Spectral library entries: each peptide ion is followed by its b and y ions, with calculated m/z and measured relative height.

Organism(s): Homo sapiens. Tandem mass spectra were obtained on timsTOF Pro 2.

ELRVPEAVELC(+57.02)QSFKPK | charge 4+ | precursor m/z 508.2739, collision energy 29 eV
243.134 21 b2
244.166 12 y2
372.261 43 y3
399.235 41 b3
447.729 51 y7²⁺
498.303 20 b4
504.271 39 y8²⁺
519.329 28 y4
568.792 19 y9²⁺
595.356 35 b5
606.361 55 y5
618.326 36 y10²⁺
653.845 56 y11²⁺
724.399 48 b6
734.420 50 y6
795.436 100 b7
894.450 67 y7
894.477 21 y15²⁺
894.504 20 b8
1007.534 24 y8
1023.547 27 b9
1136.577 17 y9
1136.631 22 b10
1235.645 7 y10
1296.662 10 b11

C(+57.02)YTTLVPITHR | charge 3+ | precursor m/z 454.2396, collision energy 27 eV
312.185 65 y5²⁺
324.101 15 b2
413.226 35 y3
425.149 89 b3
526.310 24 y4
623.362 100 y5
639.281 15 b5
722.431 16 y6

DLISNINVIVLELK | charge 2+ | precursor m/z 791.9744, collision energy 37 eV
229.118 35 b2
342.202 41 b3
389.239 93 y3
429.234 33 b4
502.324 63 y4
543.277 43 b5
601.392 29 y5
656.361 63 b6
714.476 100 y6
770.404 43 b7
813.544 49 y7
869.473 16 b8
927.587 81 y8
982.557 27 b9
1040.671 29 y9
1154.714 54 y10
1241.746 51 y11
1354.830 39 y12

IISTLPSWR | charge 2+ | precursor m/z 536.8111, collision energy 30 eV
361.198 11 y2
448.230 18 y3
528.339 16 b5
545.283 40 y4
658.367 25 y5
759.415 17 y6
846.447 100 y7
959.531 6 y8

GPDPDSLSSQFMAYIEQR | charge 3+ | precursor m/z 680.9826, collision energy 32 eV
270.108 36 b3
303.178 26 y2
354.687 46 y5²⁺
432.220 79 y3
545.304 57 y4
569.220 8 b6
593.290 32 y9²⁺
682.304 36 b7
708.367 94 y5
769.336 27 b8
779.405 100 y6
780.380 10 y13²⁺
856.368 13 b9
886.420 23 y15²⁺
910.445 48 y7
984.427 24 b10
1057.514 7 y8
1131.495 17 b11
1262.536 8 b12
1333.573 22 b13
1609.720 23 b15

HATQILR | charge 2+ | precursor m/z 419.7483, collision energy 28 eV
209.103 32 b2
310.151 10 b3
401.287 13 y3
438.210 36 b4
529.346 15 y4
551.294 16 b5
630.393 29 y5
664.378 10 b6
701.430 100 y6

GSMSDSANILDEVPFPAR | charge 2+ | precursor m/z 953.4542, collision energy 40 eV
276.101 29 b3
343.209 55 y3
478.160 22 b5
490.277 82 y4
565.192 29 b6
587.330 93 y5
636.229 28 b7
686.398 52 y6
750.272 31 b8
815.441 34 y7
863.356 65 b9
930.468 100 y8
976.440 33 b10
1043.552 28 y9
1091.467 16 b11
1156.636 31 y10
1220.510 26 b12
1270.679 20 y11
1319.578 5 b13
1341.716 29 y12
1428.748 13 y13
1563.700 28 b15

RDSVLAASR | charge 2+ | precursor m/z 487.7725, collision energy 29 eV
272.135 44 b2
333.188 45 y3
359.167 37 b3
404.225 30 y4
458.236 87 b4
517.309 50 y5
571.320 88 b5
616.378 30 y6
642.357 93 b6
703.410 100 y7
713.394 43 b7
800.426 27 b8
818.437 84 y8

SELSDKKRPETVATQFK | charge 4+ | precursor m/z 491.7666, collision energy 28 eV
294.181 97 y2
397.724 79 y7²⁺
422.240 19 y3
523.287 62 y4
594.325 60 y5
636.333 71 b11²⁺
652.870 39 y11²⁺
685.867 100 b12²⁺
693.393 43 y6
716.917 38 y12²⁺
774.431 51 y13²⁺
788.415 41 b7
794.441 52 y7
835.939 69 b15²⁺
944.516 42 b8
1170.611 16 b10